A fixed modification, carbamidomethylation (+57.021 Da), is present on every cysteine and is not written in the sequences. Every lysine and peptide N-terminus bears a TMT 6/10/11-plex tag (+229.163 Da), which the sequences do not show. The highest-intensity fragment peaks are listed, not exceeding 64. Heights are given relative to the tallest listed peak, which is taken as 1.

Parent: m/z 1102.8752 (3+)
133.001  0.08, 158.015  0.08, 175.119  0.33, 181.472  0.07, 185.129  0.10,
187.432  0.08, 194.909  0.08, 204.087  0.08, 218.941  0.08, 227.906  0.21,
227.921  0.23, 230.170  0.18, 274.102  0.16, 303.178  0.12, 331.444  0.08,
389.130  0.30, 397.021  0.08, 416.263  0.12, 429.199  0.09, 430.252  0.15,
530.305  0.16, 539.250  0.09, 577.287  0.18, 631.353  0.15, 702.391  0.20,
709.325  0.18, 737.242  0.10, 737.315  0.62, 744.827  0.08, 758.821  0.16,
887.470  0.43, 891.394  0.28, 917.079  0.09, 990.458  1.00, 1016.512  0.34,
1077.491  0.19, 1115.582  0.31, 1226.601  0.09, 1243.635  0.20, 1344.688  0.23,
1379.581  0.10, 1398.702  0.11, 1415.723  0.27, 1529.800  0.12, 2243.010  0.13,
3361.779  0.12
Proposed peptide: EAM[Oxidation]CPGVSGEDSSLLLATQVEGQATNLQR - firm, 99%
Modified residues: oxidation on M3
Chemical formula: C133[13C]4H229N38[15N]O51S2
Calculated mass: 3305.6071 Da
Precursor error: -1.0 ppm
Intensity explained: 73%
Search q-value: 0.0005
Precursor neutral mass: 3305.604 Da
Residues whose order the peaks leave open: E1-A2, P5-G6, G9-L16, G22-Q23
Peak assignments:
| m/z | ion |
|---|---|
| 990.458 | b(7) |
| 737.315 | b(4) |
| 887.470 | y(8) |
| 1016.512 | y(9) |
| 175.119 | y(1) |
| 1115.582 | y(10) |
| 389.130 | internal SGED |
| 891.394 | b(6) |
| 1415.723 | y(13) |
| 1344.688 | y(12) |
| 702.391 | y(6) |
| 1243.635 | y(11) |
| 1077.491 | b(8) |
| 709.325 | a(4) |
| 577.287 | b(3) |
| 230.170 | cleaved tag |
| 530.305 | y(4) |
| 274.102 | internal SGE |
| 430.252 | b(2) |
| 631.353 | y(5) |
| 416.263 | y(3) |
| 303.178 | y(2) |
| 1398.702 | y(13)-NH3 |
| 185.129 | internal LA |

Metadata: Source species: Homo sapiens. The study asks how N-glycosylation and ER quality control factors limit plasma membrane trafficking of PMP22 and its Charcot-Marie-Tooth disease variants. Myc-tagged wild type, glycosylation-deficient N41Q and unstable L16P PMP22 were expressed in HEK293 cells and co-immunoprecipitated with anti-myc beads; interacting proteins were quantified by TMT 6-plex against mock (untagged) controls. Digested with trypsin. The fragmentation method was HCD.